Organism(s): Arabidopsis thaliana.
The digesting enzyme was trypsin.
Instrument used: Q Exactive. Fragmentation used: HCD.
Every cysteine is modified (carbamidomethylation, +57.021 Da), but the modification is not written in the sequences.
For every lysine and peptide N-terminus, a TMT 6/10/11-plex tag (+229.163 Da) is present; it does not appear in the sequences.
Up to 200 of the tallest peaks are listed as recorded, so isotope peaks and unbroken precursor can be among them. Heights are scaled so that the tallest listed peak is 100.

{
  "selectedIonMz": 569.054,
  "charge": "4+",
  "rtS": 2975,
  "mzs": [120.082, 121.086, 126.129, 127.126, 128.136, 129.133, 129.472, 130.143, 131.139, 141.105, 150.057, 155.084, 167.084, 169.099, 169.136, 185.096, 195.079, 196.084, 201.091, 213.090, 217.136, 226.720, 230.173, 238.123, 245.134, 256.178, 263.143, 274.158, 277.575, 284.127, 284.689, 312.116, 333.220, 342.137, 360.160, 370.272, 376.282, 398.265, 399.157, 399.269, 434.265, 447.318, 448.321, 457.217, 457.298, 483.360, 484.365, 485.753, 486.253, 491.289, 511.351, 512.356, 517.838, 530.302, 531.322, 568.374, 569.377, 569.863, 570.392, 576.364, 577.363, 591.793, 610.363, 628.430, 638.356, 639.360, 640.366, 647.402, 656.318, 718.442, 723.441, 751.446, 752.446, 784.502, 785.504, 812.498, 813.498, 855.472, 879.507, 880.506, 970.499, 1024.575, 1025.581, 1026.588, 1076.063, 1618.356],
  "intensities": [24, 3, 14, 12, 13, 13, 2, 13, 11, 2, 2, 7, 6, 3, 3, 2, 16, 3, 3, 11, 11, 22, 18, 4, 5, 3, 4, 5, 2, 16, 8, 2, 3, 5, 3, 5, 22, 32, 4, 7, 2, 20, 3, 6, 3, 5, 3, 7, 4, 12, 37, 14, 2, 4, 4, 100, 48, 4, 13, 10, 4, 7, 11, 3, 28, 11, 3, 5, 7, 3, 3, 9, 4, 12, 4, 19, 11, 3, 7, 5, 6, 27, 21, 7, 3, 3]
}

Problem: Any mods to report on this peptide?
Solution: No modification to report.

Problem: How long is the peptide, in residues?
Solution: Number of residues: 17.

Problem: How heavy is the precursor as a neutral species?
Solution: Take the m/z, subtract 1.00728, multiply what remains by 4, and you get 2272.187 Da.

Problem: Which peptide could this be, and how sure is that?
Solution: GFGFIQFMDPADAAEAK
Match confidence: almost certain

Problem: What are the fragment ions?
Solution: 120.082 [imm(F)] | 121.086 [imm(F) iso1] | 126.129 [reporter ion] | 127.126 [reporter ion] | 128.136 [reporter ion] | 129.133 [reporter ion] | 130.143 [reporter ion] | 131.139 [reporter ion] | 230.173 [intact tag] | 284.127 [DPA internal] | 376.282 [y1] | 399.157 [DPAD internal] | 434.265 [b2] | 447.318 [y2] | 448.321 [y2 iso1] | 491.289 [b3] | 576.364 [y3] | 577.363 [y3 iso1] | 610.363 [a4] | 638.356 [b4] | 639.360 [b4 iso1] | 640.366 [b4 iso2] | 647.402 [y4] | 718.442 [y5] | 723.441 [a5] | 751.446 [b5] | 752.446 [b5 iso1] | 879.507 [b6] | 880.506 [b6 iso1]

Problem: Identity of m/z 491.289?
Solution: The ion b3 gives the peak at m/z 491.289; it corresponds to the first 3 residues (GFG), charge 1+.

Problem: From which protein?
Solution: Serine/arginine-rich SC35-like splicing factor SCL30A (SCL30A, Q9LHP2), residues 79 to 95 (not unique: other genes encoding it, 1).

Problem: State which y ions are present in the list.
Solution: y1, y2, y3, y4 and y5.